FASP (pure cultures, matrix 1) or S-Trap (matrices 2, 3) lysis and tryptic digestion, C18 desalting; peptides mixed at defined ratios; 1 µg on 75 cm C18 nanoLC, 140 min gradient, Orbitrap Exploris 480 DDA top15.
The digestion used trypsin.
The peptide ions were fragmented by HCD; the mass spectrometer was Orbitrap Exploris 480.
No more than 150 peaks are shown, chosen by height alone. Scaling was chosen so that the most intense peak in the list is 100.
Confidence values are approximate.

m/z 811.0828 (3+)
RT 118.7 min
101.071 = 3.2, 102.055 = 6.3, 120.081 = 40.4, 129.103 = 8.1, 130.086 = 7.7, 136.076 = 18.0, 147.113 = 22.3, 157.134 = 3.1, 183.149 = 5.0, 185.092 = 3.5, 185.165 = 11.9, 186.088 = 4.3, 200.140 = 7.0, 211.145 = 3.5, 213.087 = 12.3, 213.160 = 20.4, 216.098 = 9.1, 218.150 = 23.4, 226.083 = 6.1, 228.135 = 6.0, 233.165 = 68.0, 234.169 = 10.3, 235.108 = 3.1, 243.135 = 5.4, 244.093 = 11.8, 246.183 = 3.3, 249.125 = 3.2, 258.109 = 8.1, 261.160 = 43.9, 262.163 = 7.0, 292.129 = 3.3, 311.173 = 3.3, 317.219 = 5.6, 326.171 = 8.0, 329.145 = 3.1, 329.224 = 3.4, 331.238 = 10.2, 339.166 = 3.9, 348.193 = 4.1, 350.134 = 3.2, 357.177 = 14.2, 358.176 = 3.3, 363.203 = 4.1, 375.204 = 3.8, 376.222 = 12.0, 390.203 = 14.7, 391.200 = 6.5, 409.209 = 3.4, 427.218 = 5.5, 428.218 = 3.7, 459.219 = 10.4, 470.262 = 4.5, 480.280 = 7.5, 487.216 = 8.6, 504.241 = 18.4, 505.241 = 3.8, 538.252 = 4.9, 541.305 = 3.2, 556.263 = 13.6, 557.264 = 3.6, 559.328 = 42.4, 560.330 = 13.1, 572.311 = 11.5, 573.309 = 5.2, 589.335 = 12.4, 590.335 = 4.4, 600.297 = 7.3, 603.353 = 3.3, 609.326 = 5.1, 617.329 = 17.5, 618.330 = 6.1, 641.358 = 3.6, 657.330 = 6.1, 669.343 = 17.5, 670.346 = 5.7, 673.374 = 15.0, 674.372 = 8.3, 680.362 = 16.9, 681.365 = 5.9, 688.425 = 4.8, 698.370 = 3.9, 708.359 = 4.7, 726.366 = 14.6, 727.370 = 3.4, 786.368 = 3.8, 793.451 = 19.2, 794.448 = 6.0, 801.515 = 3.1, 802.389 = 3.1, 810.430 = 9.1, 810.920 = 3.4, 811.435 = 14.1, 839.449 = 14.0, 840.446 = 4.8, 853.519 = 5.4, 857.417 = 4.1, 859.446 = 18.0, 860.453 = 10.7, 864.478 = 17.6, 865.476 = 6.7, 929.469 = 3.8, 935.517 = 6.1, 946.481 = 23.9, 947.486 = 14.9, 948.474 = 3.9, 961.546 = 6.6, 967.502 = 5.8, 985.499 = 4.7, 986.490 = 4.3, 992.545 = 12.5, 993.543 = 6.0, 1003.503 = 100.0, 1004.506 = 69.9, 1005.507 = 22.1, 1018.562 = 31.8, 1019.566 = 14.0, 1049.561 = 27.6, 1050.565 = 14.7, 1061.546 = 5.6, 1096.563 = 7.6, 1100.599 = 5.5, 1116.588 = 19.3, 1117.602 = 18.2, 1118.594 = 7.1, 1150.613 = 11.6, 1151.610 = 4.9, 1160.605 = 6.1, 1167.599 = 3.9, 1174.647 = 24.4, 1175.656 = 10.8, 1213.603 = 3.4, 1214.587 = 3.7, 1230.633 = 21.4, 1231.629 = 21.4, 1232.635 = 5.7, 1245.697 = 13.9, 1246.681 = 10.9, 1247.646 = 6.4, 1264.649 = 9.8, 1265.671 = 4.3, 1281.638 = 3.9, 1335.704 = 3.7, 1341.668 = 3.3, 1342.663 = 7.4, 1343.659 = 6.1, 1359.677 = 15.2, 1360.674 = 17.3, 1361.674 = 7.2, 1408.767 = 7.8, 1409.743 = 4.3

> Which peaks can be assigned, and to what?
mz,ion
101.071,Q immonium
102.055,E immonium
129.103,y1-H2O
130.086,y1-NH3
136.076,Y immonium
147.113,y1
185.092,a2
186.088,internal-GGA
213.087,b2
216.098,internal-TGG
317.219,y3
326.171,b3
329.145,internal-QEA
350.134,internal-EYG
409.209,b4-H2O
427.218,b4
480.280,y4
538.252,b5-H2O
556.263,b5
557.264,b5 isotope
609.326,y5
669.343,b6
670.346,b6 isotope
680.362,y6
681.365,y6 isotope
698.370,a7
708.359,b7-H2O
726.366,b7
727.370,b7 isotope
793.451,y7
794.448,y7 isotope
839.449,b8
840.446,b8 isotope
864.478,y8
865.476,y8 isotope
935.517,y9
967.502,b9
992.545,y10
993.543,y10 isotope
1049.561,y11
1050.565,y11 isotope
1096.563,b10
1150.613,y12
1151.610,y12 isotope
1167.599,b11
1247.646,y13-NH3
1264.649,y13
1281.638,b12
1335.704,y14

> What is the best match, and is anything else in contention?
PDLTELGIQEANTGGAALAEYGIK
Confidence in the match: almost certain, 99%

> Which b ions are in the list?
b2, b3, b4, b5, b6, b7, b8, b9, b10, b11 and b12.